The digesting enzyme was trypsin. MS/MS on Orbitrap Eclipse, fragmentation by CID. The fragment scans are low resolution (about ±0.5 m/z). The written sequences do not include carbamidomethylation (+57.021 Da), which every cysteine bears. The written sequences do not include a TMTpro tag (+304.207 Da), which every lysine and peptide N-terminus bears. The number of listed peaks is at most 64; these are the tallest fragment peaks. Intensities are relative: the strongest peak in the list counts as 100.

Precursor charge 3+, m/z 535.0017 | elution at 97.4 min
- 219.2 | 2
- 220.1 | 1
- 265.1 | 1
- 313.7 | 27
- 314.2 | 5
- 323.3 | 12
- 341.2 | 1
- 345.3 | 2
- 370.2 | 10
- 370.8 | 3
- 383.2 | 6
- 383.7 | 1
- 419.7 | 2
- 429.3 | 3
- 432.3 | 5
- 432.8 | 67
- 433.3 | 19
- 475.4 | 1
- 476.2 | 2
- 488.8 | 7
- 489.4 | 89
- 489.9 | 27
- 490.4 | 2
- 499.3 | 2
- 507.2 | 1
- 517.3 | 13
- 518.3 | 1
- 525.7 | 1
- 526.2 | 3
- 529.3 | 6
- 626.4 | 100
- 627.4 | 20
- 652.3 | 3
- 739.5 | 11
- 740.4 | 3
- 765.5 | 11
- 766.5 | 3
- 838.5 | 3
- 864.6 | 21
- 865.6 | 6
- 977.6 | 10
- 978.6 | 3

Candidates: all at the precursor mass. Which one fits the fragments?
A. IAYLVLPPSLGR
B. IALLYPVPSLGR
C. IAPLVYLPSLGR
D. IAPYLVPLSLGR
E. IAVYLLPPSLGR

Candidate A, IAYLVLPPSLGR.

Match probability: 99%
Peak identities:
345.3 → y3
432.3 → y4
529.3 → y5
626.4 → y6
313.7 → y6++
739.5 → y7
370.2 → y7++
838.5 → y8
419.7 → y8++
652.3 → b3
765.5 → b4
383.2 → b4++
864.6 → b5
432.8 → b5++
977.6 → b6
489.4 → b2 or b6++
627.4 → y6 iso1
740.4 → y7 iso1
766.5 → b4 iso1
865.6 → b5 iso1
978.6 → b6 iso1